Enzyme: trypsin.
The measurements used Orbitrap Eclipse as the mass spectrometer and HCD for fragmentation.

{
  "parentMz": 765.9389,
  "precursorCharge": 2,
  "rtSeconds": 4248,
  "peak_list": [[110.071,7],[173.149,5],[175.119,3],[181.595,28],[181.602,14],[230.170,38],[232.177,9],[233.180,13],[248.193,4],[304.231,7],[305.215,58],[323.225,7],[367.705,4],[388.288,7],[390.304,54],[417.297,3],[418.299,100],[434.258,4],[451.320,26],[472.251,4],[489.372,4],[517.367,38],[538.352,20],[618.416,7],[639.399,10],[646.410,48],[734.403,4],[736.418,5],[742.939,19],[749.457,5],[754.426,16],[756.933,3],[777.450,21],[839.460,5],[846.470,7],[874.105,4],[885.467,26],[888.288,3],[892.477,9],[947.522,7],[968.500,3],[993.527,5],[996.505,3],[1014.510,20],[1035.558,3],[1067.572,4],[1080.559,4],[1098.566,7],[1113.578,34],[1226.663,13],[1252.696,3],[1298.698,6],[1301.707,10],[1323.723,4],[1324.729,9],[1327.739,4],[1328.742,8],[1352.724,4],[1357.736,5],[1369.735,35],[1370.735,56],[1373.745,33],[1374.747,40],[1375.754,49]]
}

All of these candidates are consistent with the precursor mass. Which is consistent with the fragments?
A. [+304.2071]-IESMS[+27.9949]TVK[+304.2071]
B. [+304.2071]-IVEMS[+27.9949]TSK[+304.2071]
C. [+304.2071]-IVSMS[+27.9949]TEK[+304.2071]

Which one? B, [+304.2071]-IVEMS[+27.9949]TSK[+304.2071]. Series b and y, matched ions: 4 for A, 14 for B and 6 for C.

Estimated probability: 0.90
Ion assignments: 451.320: y(1), 538.352: y(2), 639.399: y(3), 754.426: y(4), 885.467: y(5), 1014.510: y(6), 1113.578: y(7), 418.299: b(1), 517.367: b(2), 646.410: b(3), 777.450: b(4), 892.477: b(5), 993.527: b(6), 1080.559: b(7), 736.418: y(4)-H2O, 996.505: y(6)-H2O, 390.304: a(1), 489.372: a(2), 618.416: a(3), 749.457: a(4), 756.933: p-H2O 2+, 305.215: tag ion